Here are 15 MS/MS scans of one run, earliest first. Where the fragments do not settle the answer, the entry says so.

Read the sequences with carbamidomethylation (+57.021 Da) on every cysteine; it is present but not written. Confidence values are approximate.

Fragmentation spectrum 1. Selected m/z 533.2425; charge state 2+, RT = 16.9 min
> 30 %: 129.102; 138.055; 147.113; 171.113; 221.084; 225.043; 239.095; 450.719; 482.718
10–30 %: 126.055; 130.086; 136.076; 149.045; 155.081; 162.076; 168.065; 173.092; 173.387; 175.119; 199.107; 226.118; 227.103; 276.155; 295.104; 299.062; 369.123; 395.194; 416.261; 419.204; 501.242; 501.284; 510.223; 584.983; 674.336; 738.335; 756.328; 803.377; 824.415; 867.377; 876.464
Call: TPEDLDTM[Oxidation]K
Certainty: 0.95
Chemical formula: C43H72N10O19S
Fragment assignments: 129.102 is y1-H2O; 482.718 is y8++; 450.719 is y8-CH4SO++; 171.113 is a2; 147.113 is y1; 803.377 is y7-CH4SO; 199.107 is b2; 738.335 is y6; 867.377 is y7; 501.242 is parent-CH4SO++; 510.223 is y4; 130.086 is y1-NH3; 395.194 is y3; 674.336 is y6-CH4SO

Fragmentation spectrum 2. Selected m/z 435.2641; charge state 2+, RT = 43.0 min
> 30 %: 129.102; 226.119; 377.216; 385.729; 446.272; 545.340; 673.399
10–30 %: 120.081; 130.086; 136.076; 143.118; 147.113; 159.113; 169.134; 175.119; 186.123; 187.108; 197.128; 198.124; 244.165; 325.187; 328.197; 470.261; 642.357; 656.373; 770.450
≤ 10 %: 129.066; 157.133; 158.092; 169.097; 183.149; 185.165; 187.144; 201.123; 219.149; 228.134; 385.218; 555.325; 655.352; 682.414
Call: VPAGVSLAR
Certainty: 0.80
Also possible: other - 0.20
Fragment assignments: 385.729 is y8++; 545.340 is y5; 673.399 is y7; 226.119 is int. PAG; 446.272 is y4; 377.216 is y8-NH3++; 175.119 is y1; 159.113 is int. VS-CO; 770.450 is y8; 656.373 is y7-NH3; 169.134 is a2; 325.187 is b4; 197.128 is b2; 187.108 is int. VS; 328.197 is y7-H2O++; 169.097 is int. PA; 228.134 is int. AGV; 129.066 is int. AG; 201.123 is int. SL; 158.092 is y1-NH3

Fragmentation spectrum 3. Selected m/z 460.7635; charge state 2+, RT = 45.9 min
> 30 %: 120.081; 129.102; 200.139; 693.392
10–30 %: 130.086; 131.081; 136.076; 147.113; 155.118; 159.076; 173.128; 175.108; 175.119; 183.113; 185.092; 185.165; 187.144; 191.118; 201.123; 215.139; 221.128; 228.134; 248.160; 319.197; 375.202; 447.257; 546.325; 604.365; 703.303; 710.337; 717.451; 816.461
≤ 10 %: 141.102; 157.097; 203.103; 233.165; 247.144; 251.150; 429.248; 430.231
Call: NLFVQATK
Certainty: 0.95
Chemical formula: C42H69N11O12
Fragment assignments: 200.139 is a2; 693.392 is y6; 120.081 is imm(F); 129.102 is y1-H2O; 147.113 is y1; 546.325 is y5; 130.086 is y1-NH3; 248.160 is y2; 228.134 is b2; 447.257 is y4; 375.202 is b3; 319.197 is y3; 430.231 is y4-NH3; 429.248 is y4-H2O; 247.144 is int. FV

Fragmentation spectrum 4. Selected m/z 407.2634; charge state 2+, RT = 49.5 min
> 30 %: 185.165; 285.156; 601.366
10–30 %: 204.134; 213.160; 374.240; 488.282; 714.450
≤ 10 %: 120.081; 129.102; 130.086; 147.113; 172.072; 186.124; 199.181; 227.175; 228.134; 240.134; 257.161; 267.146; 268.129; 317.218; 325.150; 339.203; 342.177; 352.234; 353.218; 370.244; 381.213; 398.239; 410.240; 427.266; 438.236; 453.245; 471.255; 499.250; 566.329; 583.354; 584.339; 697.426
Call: VILNGLGK
Certainty: 0.99
Chemical formula: C37H68N10O10
Fragment assignments: 185.165 is a2; 601.366 is y6; 285.156 is int. LNG; 204.134 is y2; 488.282 is y5; 374.240 is y4; 213.160 is b2; 714.450 is y7; 317.218 is y3; 398.239 is int. ILNG; 129.102 is y1-H2O; 228.134 is int. LN; 584.339 is y6-NH3; 186.124 is y2-H2O; 471.255 is y5-NH3; 199.181 is int. IL-CO; 172.072 is int. NG; 147.113 is y1; 342.177 is int. NGLG; 130.086 is y1-NH3; 227.175 is int. IL; 697.426 is y7-NH3

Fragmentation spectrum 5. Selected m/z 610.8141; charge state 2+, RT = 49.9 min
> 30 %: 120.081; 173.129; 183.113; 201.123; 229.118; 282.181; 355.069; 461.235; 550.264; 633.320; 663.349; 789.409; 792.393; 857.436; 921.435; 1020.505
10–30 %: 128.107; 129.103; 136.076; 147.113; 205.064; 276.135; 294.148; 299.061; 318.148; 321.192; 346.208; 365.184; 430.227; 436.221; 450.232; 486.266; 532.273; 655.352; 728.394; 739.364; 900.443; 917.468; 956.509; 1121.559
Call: VTVEEINAAM[Oxidation]K
Certainty: 0.99
Chemical formula: C51H89N13O19S
Fragment assignments: 201.123 is b2; 173.129 is a2; 921.435 is y8; 1020.505 is y9; 792.393 is y7; 183.113 is b2-H2O; 282.181 is b3-H2O; 550.264 is y5; 229.118 is int. VE; 857.436 is y8-CH4SO; 663.349 is y6; 956.509 is y9-CH4SO; 129.103 is y1-H2O; 294.148 is y2; 365.184 is y3; 436.221 is y4; 1121.559 is y10; 147.113 is y1; 486.266 is y5-CH4SO; 728.394 is y7-CH4SO

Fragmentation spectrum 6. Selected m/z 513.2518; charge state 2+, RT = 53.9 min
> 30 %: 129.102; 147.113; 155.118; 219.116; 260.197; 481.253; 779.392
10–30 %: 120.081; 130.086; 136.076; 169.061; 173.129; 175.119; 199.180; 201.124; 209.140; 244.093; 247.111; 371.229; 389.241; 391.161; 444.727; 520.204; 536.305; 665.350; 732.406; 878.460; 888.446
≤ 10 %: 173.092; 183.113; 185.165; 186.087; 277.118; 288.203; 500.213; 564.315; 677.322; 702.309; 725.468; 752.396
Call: VM[Oxidation]NEEFLK
Certainty: 0.85
Also possible: other - 0.15
Chemical formula: C45H72N10O15S
Fragment assignments: 219.116 is a2; 779.392 is y6; 147.113 is y1; 481.253 is parent-CH4SO++; 260.197 is y2; 129.102 is y1-H2O; 120.081 is imm(F); 130.086 is y1-NH3; 536.305 is y4; 247.111 is b2; 520.204 is int. NEEF; 665.350 is y5; 244.093 is int. NE; 702.309 is b6-CH4SO; 183.113 is b2-CH4SO; 277.118 is int. EF

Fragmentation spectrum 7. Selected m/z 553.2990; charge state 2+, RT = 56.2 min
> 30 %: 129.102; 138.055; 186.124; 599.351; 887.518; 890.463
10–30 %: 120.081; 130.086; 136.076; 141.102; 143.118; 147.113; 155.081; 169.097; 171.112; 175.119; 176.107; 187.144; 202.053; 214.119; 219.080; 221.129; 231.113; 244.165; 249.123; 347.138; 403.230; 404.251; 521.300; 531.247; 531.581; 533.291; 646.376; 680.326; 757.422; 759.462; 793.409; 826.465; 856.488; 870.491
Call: AM[Oxidation]QLLESGLK
Certainty: 0.95
Chemical formula: C47H84N12O16S
Fragment assignments: 887.518 is y8; 129.102 is y1-H2O; 646.376 is y6; 521.300 is parent-CH4SO++; 147.113 is y1; 759.462 is y7; 870.491 is y8-NH3; 219.080 is b2; 404.251 is y4; 347.138 is b3; 155.081 is b2-CH4SO; 533.291 is y5; 130.086 is y1-NH3

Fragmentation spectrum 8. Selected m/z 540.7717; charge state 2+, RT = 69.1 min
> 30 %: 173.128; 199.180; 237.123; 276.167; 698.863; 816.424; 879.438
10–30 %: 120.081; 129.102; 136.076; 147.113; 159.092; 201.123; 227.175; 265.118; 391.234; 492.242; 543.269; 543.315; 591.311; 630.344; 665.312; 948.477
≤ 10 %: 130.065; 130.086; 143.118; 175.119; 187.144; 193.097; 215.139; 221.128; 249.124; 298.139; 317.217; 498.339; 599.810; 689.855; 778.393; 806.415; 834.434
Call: TYWSPEAVK
Certainty: 0.90
Chemical formula: C51H73N11O15
Fragment assignments: 237.123 is a2; 816.424 is y7; 136.076 is imm(Y); 129.102 is y1-H2O; 630.344 is y6; 543.315 is y5; 147.113 is y1; 159.092 is imm(W); 265.118 is b2; 298.139 is int. PEA; 317.217 is y3; 130.086 is y1-NH3
Likely also present: ILPTLHNGSVVTDTR, 3+, precursor 541.63. Ions: 175.119 is y1; 227.175 is b2; 276.167 is y2; 492.242 is y4; 591.311 is y5; 834.434 is y8; 948.477 is y9

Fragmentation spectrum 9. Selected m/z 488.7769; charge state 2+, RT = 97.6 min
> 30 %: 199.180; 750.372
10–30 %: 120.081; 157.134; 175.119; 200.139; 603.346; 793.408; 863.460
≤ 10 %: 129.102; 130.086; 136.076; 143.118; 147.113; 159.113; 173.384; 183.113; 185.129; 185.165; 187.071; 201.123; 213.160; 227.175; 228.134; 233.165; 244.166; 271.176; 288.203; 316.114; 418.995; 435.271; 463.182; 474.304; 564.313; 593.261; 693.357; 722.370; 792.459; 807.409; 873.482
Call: IIGEEFIR
Certainty: 0.99
Chemical formula: C45H73N11O13
Fragment assignments: 750.372 is y6; 199.180 is a2; 863.460 is y7; 175.119 is y1; 120.081 is imm(F); 564.313 is y4; 227.175 is b2; 435.271 is y3; 693.357 is y5; 187.071 is int. GE; 288.203 is y2; 316.114 is int. GEE; 271.176 is y2-NH3; 463.182 is int. GEEF

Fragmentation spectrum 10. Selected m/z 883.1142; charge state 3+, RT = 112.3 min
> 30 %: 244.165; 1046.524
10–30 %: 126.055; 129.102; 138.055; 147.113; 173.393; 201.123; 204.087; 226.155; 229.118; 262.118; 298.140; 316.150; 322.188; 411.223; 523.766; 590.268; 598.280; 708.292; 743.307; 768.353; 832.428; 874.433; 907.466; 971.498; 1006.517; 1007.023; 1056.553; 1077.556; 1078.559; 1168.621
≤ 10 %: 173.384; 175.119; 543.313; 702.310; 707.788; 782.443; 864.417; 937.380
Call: unidentified

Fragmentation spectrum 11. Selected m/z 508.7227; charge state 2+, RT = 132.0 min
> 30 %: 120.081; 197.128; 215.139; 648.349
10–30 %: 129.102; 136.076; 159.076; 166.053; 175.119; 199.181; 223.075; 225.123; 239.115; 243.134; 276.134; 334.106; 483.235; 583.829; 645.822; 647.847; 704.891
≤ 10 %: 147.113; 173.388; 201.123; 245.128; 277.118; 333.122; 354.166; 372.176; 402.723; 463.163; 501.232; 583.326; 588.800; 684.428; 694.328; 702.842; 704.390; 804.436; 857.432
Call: EIEFFQGM[Oxidation]
Certainty: 0.75
Also possible: other - 0.25
Fragment assignments: 120.081 is imm(F); 215.139 is a2; 223.075 is y2; 159.076 is y2-CH4SO; 166.053 is y1; 334.106 is y3-NH3; 243.134 is b2; 225.123 is b2-H2O; 333.122 is y3-H2O; 501.232 is b4-H2O; 372.176 is b3; 354.166 is b3-H2O

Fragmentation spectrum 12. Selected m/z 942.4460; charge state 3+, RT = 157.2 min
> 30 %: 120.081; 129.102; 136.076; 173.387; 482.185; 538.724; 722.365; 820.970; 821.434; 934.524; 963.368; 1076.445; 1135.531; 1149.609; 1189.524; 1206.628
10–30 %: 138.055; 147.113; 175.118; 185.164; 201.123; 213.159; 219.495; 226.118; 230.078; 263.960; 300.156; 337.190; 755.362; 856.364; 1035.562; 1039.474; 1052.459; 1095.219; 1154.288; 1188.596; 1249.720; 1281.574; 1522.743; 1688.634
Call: SNDHM[Oxidation]YAQIIDDTVGNTLVSASTTQK
Certainty: 0.90
Chemical formula: C117H189N33O46S
Fragment assignments: 1206.628 is y12; 1076.445 is b9; 538.724 is b9++; 821.434 is y8; 482.185 is b8++; 136.076 is imm(Y); 129.102 is y1-H2O; 722.365 is y7; 963.368 is b8; 1149.609 is y11; 934.524 is y9; 1189.524 is b10; 201.123 is int. TV; 1035.562 is y10; 213.159 is int. LV; 230.078 is int. ND; 147.113 is y1; 185.164 is int. LV-CO

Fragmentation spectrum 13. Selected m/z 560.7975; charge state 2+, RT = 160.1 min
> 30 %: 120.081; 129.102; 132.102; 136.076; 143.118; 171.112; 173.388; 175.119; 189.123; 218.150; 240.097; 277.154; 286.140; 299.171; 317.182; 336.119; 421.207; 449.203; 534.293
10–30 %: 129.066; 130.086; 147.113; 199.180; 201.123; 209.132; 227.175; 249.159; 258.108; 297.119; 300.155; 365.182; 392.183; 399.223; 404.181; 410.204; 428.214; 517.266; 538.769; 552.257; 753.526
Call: LGDYLLEQGL
Certainty: 0.45
Also possible: LGDYLIEQGL - 0.45
The I/L forms fit the peaks equally well.
Fragment assignments, taking the likeliest candidate: 189.123 is y2; 136.076 is imm(Y); 449.203 is b4; 421.207 is a4; 132.102 is y1; 143.118 is a2; 286.140 is b3; 299.171 is y3-H2O; 317.182 is y3; 171.112 is b2; 336.119 is int. GDY; 300.155 is y3-NH3; 428.214 is y4-H2O; 392.183 is int. DYL

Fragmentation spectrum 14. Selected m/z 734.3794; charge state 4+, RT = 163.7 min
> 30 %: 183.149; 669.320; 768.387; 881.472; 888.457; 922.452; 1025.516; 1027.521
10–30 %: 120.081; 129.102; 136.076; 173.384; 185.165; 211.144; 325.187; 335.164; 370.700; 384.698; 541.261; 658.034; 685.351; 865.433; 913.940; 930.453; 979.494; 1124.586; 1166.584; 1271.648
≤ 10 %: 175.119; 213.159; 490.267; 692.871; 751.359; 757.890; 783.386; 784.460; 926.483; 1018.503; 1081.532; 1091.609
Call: no reliable match

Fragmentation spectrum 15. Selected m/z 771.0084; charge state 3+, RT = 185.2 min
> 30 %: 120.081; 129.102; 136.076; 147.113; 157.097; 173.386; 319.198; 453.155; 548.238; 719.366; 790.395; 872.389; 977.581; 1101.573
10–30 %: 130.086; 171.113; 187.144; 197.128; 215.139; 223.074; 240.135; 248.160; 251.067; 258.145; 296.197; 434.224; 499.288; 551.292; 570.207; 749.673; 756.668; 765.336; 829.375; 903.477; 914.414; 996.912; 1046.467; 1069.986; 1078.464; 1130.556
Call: not identified

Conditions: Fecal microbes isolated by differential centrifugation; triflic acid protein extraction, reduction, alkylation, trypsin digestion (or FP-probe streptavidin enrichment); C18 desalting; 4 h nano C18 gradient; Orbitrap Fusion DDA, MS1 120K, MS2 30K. Sample conditions: organism: human gut microbiota; material: fecal microbes (stool). Digestion enzyme: trypsin. Which instrument and fragmentation? Orbitrap Fusion and HCD.